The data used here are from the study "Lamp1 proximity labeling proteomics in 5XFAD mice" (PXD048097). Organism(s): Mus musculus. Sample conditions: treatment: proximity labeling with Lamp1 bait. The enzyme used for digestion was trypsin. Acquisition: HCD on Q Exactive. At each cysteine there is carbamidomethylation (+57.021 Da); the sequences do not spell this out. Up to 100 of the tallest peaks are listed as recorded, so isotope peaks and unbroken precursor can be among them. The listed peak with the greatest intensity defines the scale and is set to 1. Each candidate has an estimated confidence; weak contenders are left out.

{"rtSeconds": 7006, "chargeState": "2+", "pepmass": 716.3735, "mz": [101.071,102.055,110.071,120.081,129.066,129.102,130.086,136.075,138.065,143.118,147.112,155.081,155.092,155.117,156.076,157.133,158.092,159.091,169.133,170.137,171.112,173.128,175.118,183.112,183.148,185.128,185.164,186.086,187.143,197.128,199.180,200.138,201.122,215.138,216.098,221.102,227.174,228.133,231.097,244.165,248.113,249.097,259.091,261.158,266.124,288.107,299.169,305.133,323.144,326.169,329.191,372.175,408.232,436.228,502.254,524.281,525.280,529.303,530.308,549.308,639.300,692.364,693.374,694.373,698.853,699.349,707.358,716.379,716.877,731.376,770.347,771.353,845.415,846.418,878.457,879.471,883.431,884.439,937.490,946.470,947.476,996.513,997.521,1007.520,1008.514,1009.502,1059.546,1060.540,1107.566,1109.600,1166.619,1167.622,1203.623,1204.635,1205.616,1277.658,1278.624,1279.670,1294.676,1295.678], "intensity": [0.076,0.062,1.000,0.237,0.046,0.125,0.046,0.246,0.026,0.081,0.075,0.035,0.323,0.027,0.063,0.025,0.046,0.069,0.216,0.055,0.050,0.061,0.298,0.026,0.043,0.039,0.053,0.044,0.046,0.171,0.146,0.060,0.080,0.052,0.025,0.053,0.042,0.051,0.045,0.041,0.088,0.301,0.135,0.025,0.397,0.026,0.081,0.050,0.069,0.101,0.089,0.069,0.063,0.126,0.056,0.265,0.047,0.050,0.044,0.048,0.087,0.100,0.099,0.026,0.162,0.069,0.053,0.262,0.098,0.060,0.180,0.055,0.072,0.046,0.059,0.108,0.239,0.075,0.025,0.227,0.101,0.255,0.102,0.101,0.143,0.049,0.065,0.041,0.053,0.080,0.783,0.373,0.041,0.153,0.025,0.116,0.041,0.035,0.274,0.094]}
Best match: HQGLLLMDTTFR
Estimated confidence: 99%
Theoretical neutral mass: 1430.7340 Da | Error: -1.1 ppm | Matched intensity: 56% | Bonds covered: 10 of 11 | Cleavage: one end was not made by the enzyme | Order taken from the database: T10-F11
Peak identities:
ion	m/z
imm. Q	101.071
imm. H	110.071
imm. F	120.081
int(GL-CO)	143.118
y1-NH3	158.092
int(GL)	171.112
y1	175.118
int(QG)	186.086
int(LL-CO)	199.180
int(LL)	227.174
b2-H2O	248.113
b2-NH3	249.097
b2	266.124
int(QGL)	299.169
b3-H2O	305.133
b3	323.144
a4	408.232
b4	436.228
y4	524.281
y4 isotope	525.280
b5	549.308
y5	639.300
parent-H2O^2+	707.358
y6	770.347
y6 isotope	771.353
y7	883.431
y7 isotope	884.439
y8	996.513
y8 isotope	997.521
b9	1009.502
y9	1109.600
y10	1166.619
y10 isotope	1167.622
y11-NH3	1277.658
y11	1294.676
y11 isotope	1295.678